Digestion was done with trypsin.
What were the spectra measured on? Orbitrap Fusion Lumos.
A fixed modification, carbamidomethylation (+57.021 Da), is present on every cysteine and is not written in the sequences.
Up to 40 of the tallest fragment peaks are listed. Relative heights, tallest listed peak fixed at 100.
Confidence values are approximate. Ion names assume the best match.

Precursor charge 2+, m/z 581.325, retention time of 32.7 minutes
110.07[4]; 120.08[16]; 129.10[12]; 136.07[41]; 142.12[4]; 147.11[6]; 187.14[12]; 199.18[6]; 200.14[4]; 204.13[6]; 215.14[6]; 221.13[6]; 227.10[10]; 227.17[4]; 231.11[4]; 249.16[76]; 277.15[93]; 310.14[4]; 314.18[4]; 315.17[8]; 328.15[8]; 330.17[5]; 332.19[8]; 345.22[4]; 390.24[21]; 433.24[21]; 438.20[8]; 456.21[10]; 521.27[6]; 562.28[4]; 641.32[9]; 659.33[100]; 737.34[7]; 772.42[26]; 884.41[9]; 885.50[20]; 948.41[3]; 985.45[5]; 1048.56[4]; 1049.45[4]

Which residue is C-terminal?
K = lysine.

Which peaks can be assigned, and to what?
y1-H2O = 129.10; imm. Y = 136.07; y1 = 147.11; internal LL-CO = 199.18; y2 = 204.13; internal PE = 227.10; internal LL = 227.17; a2 = 249.16; b2 = 277.15; internal PET-H2O = 310.14; y3-H2O = 314.18; y3-NH3 = 315.17; internal PET = 328.15; y6++ = 330.17; y3 = 332.19; b3 = 390.24; y4 = 433.24; internal PETQ = 456.21; y5 = 562.28; y6-H2O = 641.32; y6 = 659.33; y7 = 772.42; y8 = 885.50; y9 = 1048.56

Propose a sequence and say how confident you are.
IYLLPETQGK 99%

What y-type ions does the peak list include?
y1, y2, y3, y4, y5, y6, y7, y8 and y9.